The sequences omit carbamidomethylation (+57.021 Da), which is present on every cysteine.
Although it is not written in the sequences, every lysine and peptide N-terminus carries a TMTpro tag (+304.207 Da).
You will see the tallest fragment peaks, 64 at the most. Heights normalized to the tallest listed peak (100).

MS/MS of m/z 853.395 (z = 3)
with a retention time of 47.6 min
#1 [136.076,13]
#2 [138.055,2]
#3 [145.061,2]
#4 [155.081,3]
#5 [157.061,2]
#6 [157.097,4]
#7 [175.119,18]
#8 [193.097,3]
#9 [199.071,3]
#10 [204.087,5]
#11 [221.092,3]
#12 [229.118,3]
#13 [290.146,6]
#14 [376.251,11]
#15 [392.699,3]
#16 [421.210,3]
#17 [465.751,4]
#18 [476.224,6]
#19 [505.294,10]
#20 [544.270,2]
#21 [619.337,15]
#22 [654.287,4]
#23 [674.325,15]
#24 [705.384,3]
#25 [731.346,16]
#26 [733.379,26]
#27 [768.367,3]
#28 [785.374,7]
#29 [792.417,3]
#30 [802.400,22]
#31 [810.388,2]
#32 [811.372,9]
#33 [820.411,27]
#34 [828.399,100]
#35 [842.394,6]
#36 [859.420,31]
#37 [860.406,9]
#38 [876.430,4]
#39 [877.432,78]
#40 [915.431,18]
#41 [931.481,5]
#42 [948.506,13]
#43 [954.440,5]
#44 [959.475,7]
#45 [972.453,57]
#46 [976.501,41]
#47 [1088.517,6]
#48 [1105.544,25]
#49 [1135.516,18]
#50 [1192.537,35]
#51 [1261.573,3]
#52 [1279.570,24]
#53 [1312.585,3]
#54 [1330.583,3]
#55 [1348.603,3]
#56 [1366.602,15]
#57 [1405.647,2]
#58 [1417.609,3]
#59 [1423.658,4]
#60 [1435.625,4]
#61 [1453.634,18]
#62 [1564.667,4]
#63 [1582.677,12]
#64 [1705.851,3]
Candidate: AENNSGVESSSGYGSPGPTWDR
How sure: 0.99
Also possible: none close
Modifications: only the fixed ones | Elemental formula: C101[13C]7H161N29[15N]2O41 | Calculated monoisotopic mass: 2557.1642 Da | Explained intensity: 92% | Neutral mass: 2557.163 Da | Order not fixed by the main ion series: P18-T19
Fragment assignments:
#1 [136.076,13] (imm(Y))
#2 [138.055,2] (n/a)
#3 [145.061,2] (internal SG)
#4 [155.081,3] (internal PG)
#5 [157.061,2] (n/a)
#6 [157.097,4] (internal GV)
#7 [175.119,18] (y_1)
#8 [193.097,3] (internal GY-CO)
#9 [199.071,3] (n/a)
#10 [204.087,5] (n/a)
#11 [221.092,3] (internal GY)
#12 [229.118,3] (internal VE)
#13 [290.146,6] (y_2)
#14 [376.251,11] (b_1)
#15 [392.699,3] (n/a)
#16 [421.210,3] (n/a)
#17 [465.751,4] (n/a)
#18 [476.224,6] (y_3)
#19 [505.294,10] (b_2)
#20 [544.270,2] (n/a)
#21 [619.337,15] (b_3)
#22 [654.287,4] (internal PGPTWD)
#23 [674.325,15] (y_5)
#24 [705.384,3] (a_4)
#25 [731.346,16] (y_6)
#26 [733.379,26] (b_4)
#27 [768.367,3] (n/a)
#28 [785.374,7] (n/a)
#29 [792.417,3] (a_5)
#30 [802.400,22] (b_5-H2O)
#31 [810.388,2] (y_7-H2O)
#32 [811.372,9] (y_7-NH3)
#33 [820.411,27] (b_5)
#34 [828.399,100] (y_7)
#35 [842.394,6] (n/a)
#36 [859.420,31] (b_6-H2O)
#37 [860.406,9] (b_6-NH3)
#38 [876.430,4] (n/a)
#39 [877.432,78] (b_6)
#40 [915.431,18] (y_8)
#41 [931.481,5] (n/a)
#42 [948.506,13] (a_7)
#43 [954.440,5] (y_9-H2O)
#44 [959.475,7] (b_7-NH3)
#45 [972.453,57] (y_9)
#46 [976.501,41] (b_7)
#47 [1088.517,6] (b_8-NH3)
#48 [1105.544,25] (b_8)
#49 [1135.516,18] (y_10)
#50 [1192.537,35] (y_11)
#51 [1261.573,3] (n/a)
#52 [1279.570,24] (y_12)
#53 [1312.585,3] (n/a)
#54 [1330.583,3] (n/a)
#55 [1348.603,3] (y_13-H2O)
#56 [1366.602,15] (y_13)
#57 [1405.647,2] (b_12-H2O)
#58 [1417.609,3] (n/a)
#59 [1423.658,4] (b_12)
#60 [1435.625,4] (y_14-H2O)
#61 [1453.634,18] (y_14)
#62 [1564.667,4] (y_15-H2O)
#63 [1582.677,12] (y_15)
#64 [1705.851,3] (n/a)

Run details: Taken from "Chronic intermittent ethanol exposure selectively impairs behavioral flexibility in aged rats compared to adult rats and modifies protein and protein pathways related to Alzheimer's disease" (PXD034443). The sample analysed here came from Rattus norvegicus. Proteolysis was carried out with trypsin. The spectra were recorded on Q Exactive HF.